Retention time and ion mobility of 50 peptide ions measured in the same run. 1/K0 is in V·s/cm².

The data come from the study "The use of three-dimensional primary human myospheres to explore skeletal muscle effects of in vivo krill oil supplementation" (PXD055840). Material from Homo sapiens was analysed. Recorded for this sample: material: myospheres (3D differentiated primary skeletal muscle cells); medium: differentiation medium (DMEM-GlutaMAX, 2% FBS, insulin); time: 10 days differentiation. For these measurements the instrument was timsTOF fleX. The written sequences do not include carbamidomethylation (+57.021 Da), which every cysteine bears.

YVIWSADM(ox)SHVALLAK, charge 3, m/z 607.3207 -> 1/K0 0.872, RT 31.2 min
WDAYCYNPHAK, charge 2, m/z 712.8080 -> 1/K0 0.947, RT 16.7 min
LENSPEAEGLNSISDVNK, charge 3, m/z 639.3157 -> 1/K0 0.898, RT 30.6 min
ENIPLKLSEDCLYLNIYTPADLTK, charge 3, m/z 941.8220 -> 1/K0 1.002, RT 38.2 min
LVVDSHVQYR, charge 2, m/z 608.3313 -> 1/K0 0.914, RT 14.5 min
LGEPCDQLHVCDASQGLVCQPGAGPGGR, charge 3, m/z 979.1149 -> 1/K0 1.018, RT 24.7 min
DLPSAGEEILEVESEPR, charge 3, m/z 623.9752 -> 1/K0 0.877, RT 34.4 min
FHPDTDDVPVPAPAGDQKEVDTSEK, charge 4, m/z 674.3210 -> 1/K0 0.915, RT 19.8 min
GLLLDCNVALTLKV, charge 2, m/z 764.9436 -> 1/K0 1.021, RT 39.1 min
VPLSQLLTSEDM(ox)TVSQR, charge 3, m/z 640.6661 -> 1/K0 0.864, RT 32.0 min
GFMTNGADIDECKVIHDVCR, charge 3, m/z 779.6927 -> 1/K0 0.958, RT 25.8 min
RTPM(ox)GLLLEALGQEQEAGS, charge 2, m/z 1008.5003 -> 1/K0 1.137, RT 36.1 min
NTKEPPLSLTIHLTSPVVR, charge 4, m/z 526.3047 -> 1/K0 0.865, RT 29.8 min
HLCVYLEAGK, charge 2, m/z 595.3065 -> 1/K0 0.866, RT 20.9 min
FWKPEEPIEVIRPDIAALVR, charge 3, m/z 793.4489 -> 1/K0 1.022, RT 36.6 min
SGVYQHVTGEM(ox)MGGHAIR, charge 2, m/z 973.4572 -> 1/K0 1.099, RT 15.9 min
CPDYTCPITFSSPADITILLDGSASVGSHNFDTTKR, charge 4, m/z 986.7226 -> 1/K0 1.107, RT 39.6 min
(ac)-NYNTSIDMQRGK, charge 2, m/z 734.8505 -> 1/K0 0.957, RT 19.0 min
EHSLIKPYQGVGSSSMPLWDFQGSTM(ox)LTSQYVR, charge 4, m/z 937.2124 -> 1/K0 0.959, RT 34.5 min
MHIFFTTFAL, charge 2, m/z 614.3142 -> 1/K0 0.914, RT 41.9 min
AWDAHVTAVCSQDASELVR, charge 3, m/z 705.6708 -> 1/K0 0.873, RT 25.7 min
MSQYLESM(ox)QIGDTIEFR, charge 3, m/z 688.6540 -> 1/K0 0.908, RT 31.7 min
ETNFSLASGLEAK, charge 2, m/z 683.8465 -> 1/K0 0.948, RT 31.8 min
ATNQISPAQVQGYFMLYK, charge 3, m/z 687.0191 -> 1/K0 0.919, RT 36.3 min
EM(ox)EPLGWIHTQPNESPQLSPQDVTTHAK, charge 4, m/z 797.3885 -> 1/K0 1.006, RT 28.0 min
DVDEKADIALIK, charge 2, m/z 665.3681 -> 1/K0 0.962, RT 22.9 min
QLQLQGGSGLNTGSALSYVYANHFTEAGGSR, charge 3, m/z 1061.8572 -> 1/K0 1.072, RT 33.4 min
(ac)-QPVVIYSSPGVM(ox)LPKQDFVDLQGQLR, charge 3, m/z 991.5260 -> 1/K0 1.042, RT 39.7 min
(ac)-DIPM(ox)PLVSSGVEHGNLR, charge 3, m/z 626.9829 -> 1/K0 0.862, RT 33.7 min
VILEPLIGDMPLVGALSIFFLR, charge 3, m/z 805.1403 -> 1/K0 1.050, RT 42.2 min
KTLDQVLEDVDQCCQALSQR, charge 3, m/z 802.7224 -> 1/K0 0.876, RT 33.3 min
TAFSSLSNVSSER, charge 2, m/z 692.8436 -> 1/K0 0.941, RT 21.4 min
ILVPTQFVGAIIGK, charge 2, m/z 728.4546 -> 1/K0 0.989, RT 41.6 min
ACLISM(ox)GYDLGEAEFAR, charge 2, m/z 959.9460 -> 1/K0 1.111, RT 32.9 min
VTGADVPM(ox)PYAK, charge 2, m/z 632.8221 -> 1/K0 0.902, RT 16.6 min
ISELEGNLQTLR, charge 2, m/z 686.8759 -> 1/K0 0.951, RT 25.3 min
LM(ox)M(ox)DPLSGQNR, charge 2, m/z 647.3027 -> 1/K0 0.889, RT 13.8 min
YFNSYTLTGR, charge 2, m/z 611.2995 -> 1/K0 0.878, RT 23.5 min
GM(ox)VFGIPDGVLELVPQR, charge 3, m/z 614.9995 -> 1/K0 0.909, RT 41.6 min
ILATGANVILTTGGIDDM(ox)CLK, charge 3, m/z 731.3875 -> 1/K0 0.996, RT 33.6 min
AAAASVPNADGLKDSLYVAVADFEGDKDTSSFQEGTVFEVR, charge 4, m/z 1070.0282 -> 1/K0 1.023, RT 41.3 min
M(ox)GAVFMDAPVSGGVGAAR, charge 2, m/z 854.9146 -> 1/K0 1.050, RT 27.0 min
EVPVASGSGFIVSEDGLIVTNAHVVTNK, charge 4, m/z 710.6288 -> 1/K0 0.965, RT 33.8 min
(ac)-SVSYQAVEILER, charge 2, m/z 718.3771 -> 1/K0 0.991, RT 35.2 min
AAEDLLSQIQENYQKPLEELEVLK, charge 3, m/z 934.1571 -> 1/K0 1.000, RT 41.9 min
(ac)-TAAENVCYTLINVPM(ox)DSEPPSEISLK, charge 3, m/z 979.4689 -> 1/K0 1.037, RT 38.9 min
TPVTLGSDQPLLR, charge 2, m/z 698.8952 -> 1/K0 0.967, RT 26.9 min
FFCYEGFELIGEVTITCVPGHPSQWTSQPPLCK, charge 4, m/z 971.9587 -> 1/K0 1.123, RT 41.1 min
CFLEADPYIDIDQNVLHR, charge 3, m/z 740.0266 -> 1/K0 0.956, RT 34.6 min
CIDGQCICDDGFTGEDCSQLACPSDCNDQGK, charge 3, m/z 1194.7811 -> 1/K0 1.058, RT 25.7 min